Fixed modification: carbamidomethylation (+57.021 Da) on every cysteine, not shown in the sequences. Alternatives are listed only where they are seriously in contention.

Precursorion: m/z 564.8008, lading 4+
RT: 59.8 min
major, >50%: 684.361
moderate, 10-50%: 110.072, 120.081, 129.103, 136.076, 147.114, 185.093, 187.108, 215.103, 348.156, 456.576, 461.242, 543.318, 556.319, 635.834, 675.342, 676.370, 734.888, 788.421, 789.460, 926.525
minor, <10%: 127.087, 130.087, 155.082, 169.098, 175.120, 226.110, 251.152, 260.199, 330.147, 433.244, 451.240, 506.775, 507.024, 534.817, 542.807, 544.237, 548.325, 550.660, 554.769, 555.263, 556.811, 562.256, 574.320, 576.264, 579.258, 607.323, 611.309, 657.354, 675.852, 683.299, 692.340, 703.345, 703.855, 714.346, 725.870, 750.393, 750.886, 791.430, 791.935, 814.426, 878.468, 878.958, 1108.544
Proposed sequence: VDPSYLLTPGESAHLQCKIK [secure, 99%]
Calculated mass: 2255.1620 Da; Error: +5.4 ppm; Intensity explained: 66%; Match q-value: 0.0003; Source protein: Titin (TTN, A0ABM5EUM0); Residues: 4937-4956; Species: Pogona vitticeps
Peak assignments:
684.361 → y12²⁺
456.576 → y12³⁺
129.103 → y1-H2O
635.834 → y11²⁺
675.342 → b6
215.103 → b2
734.888 → y13²⁺
348.156 → internal PSY
187.108 → a2
147.114 → y1
461.242 → internal PSYL
136.076 → imm Y
110.072 → imm H
789.460 → y6
788.421 → b7
185.093 → internal PS
926.525 → y7
130.087 → y1-NH3
330.147 → internal PSY-H2O
579.258 → internal PGESAH
260.199 → y2
155.082 → internal PG
542.807 → y9²⁺
548.325 → y4
251.152 → internal HL
562.256 → b5
725.870 → y13-H2O²⁺
791.935 → y14²⁺ M+1
607.323 → y10²⁺
127.087 → internal PG-CO
791.430 → y14²⁺
675.852 → y12-NH3²⁺
544.237 → b5-H2O

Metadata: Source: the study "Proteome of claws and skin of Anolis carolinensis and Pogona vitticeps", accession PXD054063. Species in the dataset: Anolis carolinensis and Pogona vitticeps. Sample conditions: material: back skin. Cleavage enzyme: trypsin. Instrument used: Orbitrap Exploris 480. Fragmentation used: HCD.